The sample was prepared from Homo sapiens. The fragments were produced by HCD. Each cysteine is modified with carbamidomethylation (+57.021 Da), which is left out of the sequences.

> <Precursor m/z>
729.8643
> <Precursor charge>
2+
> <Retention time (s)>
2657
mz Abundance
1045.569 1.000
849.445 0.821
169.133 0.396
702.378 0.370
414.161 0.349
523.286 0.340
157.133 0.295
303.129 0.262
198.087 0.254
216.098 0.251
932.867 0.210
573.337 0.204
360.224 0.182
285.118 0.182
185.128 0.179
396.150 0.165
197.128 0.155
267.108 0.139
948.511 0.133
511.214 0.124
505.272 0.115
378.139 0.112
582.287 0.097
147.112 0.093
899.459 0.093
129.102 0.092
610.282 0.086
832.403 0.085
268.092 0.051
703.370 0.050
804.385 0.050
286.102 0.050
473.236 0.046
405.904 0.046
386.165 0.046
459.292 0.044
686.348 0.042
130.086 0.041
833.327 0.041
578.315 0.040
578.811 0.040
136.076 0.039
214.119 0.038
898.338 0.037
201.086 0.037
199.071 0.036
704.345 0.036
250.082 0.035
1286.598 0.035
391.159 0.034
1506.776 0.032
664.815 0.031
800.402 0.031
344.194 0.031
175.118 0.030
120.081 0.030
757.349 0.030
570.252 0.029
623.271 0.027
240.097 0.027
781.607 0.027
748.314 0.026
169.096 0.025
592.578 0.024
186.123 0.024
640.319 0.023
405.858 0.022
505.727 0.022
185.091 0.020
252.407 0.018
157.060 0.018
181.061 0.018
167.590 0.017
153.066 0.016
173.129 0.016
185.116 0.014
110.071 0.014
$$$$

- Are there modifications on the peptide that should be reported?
  Yes, this peptide carries cyclisation to pyroglutamate on the N-terminus.

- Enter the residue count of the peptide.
  13 residues long.

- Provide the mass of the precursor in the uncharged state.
  In daltons, 1457.714, from (m/z − 1.00728) × 2.

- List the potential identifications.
  [Gln->pyro-Glu]-QSSQPVFENVNVK
How sure: 0.99

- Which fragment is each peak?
  y1 = 147.112 | y3 = 360.224 | y4 = 459.292 | y5 = 573.337 | y6 = 702.378 | y7 = 849.445 | y8 = 948.511 | y9 = 1045.569 | y9^2 = 523.286 | b2 = 199.071 | b3 = 286.102 | b4 = 414.161 | b5 = 511.214 | b6 = 610.282 | b7 = 757.349 | y1-H2O = 129.102 | y1-NH3 = 130.086 | y10-H2O^2 = 578.315 | b2-H2O = 181.061 | b3-H2O = 268.092 | b4-H2O = 396.150 | a4 = 386.165 | a6 = 582.287 | int(PV-CO) = 169.133 | int(NV-CO) = 186.123 | int(PV) = 197.128 | int(SQ-H2O) = 198.087 | int(NV) = 214.119 | int(SQ) = 216.098 | int(SSQ-H2O) = 285.118 | int(SSQ) = 303.129 | int(PVF) = 344.194 | int(FEN) = 391.159 | int(PVFE) = 473.236 | int(PVFENV) = 686.348 | immonium F = 120.081

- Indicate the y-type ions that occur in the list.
  y1, y3, y4, y5, y6, y7, y8 and y9.

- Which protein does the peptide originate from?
  BRCA1-A complex subunit RAP80 (UIMC1, Q96RL1), residues 203 to 215.

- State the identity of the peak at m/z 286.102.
  m/z 286.102, ion b3, the first 3 residues (QSS), charge 1+.